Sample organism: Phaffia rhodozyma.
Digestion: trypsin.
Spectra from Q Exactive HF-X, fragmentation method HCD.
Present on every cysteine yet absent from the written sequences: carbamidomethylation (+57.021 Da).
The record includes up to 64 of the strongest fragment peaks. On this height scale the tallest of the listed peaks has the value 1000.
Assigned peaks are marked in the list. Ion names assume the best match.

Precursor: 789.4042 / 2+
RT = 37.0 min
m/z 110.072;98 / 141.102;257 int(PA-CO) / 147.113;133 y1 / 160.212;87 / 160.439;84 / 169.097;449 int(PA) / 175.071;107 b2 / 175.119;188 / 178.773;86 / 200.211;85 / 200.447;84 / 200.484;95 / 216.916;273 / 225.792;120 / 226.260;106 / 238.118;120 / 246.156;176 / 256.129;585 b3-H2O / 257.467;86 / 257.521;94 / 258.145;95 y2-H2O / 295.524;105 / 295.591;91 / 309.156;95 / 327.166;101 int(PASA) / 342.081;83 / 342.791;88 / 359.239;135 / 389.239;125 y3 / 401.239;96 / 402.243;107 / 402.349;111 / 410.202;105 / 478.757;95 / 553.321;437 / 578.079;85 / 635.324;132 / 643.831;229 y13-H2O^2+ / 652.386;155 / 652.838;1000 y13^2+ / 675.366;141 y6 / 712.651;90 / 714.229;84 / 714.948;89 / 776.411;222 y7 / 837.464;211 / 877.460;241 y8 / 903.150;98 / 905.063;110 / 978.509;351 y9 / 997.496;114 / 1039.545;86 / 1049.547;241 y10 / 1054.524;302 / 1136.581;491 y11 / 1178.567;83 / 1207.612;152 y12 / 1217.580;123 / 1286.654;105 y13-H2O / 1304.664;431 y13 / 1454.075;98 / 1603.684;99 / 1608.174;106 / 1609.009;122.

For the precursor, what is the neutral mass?
The m/z less the proton mass (1.00728), all multiplied by 2, is 1576.794 Da.

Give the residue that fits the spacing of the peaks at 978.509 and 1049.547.
The difference is 71.038, which corresponds to alanine (A), residue mass 71.037.

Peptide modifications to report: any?
No.

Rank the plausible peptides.
1. SSVPASATTTGTQLEK (very strong, 99%)

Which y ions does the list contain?
y1, y3, y6, y7, y8, y9, y10, y11, y12 and y13.